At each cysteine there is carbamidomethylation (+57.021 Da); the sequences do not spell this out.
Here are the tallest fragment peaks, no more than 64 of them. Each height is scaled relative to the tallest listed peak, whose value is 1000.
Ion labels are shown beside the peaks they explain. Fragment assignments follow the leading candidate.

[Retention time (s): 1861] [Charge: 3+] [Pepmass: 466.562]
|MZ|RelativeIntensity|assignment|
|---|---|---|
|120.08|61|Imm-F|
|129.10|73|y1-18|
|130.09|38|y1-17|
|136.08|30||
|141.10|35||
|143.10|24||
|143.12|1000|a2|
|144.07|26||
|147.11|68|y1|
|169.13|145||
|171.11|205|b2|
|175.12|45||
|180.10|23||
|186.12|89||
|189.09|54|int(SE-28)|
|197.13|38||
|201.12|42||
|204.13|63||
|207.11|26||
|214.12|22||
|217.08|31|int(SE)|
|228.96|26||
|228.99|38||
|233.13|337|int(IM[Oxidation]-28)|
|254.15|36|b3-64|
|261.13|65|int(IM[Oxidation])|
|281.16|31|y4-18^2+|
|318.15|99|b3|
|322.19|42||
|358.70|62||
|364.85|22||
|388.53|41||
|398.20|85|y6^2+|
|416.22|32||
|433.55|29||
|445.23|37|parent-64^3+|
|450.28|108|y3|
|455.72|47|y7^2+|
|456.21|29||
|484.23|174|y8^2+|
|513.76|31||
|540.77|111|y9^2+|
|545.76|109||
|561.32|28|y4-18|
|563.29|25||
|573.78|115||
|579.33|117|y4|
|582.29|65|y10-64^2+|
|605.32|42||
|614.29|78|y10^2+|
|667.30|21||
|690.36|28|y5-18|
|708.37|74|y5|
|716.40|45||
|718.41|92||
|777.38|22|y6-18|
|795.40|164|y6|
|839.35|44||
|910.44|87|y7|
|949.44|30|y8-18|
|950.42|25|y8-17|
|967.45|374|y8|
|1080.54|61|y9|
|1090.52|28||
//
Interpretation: GIM[Oxidation]LGDSEEFRK (prob. 99%)
Mods: oxidation on M3 | Formula: C59H96N16O21S | Bonds covered: 9 of 11 | Measured neutral mass: 1396.664 Da

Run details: Sample conditions: organism: Metallosphaera javensis; material: whole cells; treatment: none (host monoculture). Protein digestion was performed with trypsin. Acquisition: HCD on Orbitrap Exploris 480.